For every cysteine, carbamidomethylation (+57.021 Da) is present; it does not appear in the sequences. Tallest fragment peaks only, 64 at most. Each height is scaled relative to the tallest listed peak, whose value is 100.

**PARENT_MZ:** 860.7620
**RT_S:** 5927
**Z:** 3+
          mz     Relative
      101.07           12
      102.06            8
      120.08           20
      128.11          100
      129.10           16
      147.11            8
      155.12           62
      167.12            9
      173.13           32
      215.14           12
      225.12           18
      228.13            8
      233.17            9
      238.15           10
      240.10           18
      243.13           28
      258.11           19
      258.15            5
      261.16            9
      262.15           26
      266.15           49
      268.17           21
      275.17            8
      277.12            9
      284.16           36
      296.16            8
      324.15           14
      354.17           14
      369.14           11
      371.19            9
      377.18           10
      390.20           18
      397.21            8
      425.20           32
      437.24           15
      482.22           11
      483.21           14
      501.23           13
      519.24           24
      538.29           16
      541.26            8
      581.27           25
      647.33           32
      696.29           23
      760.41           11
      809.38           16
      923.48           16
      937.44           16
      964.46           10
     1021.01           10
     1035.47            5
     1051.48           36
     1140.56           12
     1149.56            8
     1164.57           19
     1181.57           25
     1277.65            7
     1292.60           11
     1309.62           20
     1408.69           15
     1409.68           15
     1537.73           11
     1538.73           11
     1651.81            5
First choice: (+42.01)-LQQELEFLEVQEEYIKDEQK
Match probability: 0.80
Observed mass: 2579.264 Da
Fragment assignments: a1 128.11 | b2-H2O 266.15 | b2 284.16 | y5 647.33 | y9 1181.57 | y4 519.24 | y10 1309.62 | immonium F 120.08 | LEF internal 390.20 | y1-H2O 129.10 | y7 923.48 | y11 isotope 1409.68 | y11 1408.69 | y4-H2O 501.23 | y18-NH3^2 1140.56 | immonium Q 101.07 | y6 760.41 | y12 isotope 1538.73 | y10-NH3 1292.60 | y12 1537.73 | QEL internal 371.19 | y1 147.11 | b4 541.26 | immonium E 102.06 | y2 275.17 | y2-NH3 258.15

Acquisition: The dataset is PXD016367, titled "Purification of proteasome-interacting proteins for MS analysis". The sample was taken from Homo sapiens. Sample conditions: strain: HCT116; material: cells; genotype: PSMD6-EGFP-3xFLAG knock-in (homozygous); treatment: formaldehyde cross-linking 0.2%; extract: anti-FLAG pull-down, FLAG peptide elution. Cleavage enzyme: trypsin. Spectra from Q Exactive, fragmentation method HCD.